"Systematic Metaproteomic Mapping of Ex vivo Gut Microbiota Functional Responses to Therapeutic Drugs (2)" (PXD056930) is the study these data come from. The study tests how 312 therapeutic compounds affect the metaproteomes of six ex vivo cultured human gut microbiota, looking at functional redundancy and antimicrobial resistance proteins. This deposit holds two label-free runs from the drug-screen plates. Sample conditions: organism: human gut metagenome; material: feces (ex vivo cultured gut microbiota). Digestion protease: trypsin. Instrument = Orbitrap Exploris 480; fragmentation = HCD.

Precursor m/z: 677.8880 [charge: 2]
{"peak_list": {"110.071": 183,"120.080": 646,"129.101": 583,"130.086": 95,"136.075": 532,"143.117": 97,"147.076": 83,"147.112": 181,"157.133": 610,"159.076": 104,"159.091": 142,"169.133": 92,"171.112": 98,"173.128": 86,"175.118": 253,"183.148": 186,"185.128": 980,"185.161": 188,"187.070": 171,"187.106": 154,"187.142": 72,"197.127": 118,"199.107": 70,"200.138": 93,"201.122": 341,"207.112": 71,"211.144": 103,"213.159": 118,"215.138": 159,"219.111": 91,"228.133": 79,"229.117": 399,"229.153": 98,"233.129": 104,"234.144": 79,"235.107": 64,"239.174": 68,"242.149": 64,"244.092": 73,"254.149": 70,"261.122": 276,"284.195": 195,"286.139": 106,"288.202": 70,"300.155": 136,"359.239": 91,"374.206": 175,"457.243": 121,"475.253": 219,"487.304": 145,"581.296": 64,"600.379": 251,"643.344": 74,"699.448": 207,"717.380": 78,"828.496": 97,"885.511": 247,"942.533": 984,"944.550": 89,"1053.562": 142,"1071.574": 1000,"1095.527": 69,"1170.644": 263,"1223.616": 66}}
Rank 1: ALVEGGEVIQALR [99%]
Formula: C59H103N17O19 | Monoisotopic mass: 1353.7616 Da | Precursor mass error: -0.1 ppm | Share of listed intensity explained: 52% | Backbone bonds with an ion: 10 of 12 | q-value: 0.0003
Peak annotations: 1071.574 -> y(10)+; 942.533 -> y(9)+; 185.128 -> b(2)+; 157.133 -> a(2)+; 229.117 -> int(VE); 201.122 -> int(VE-CO); 1170.644 -> y(11)+; 175.118 -> y(1)+; 600.379 -> y(5)+; 885.511 -> y(8)+; 699.448 -> y(6)+; 284.195 -> b(3)+; 187.070 -> int(EG); 1053.562 -> y(10)-H2O+; 213.159 -> int(LV); 286.139 -> int(VEG); 159.076 -> int(EG-CO); 828.496 -> y(7)+; 359.239 -> y(3)+; 244.092 -> int(EGG); 288.202 -> y(2)+; 242.149 -> int(IQ)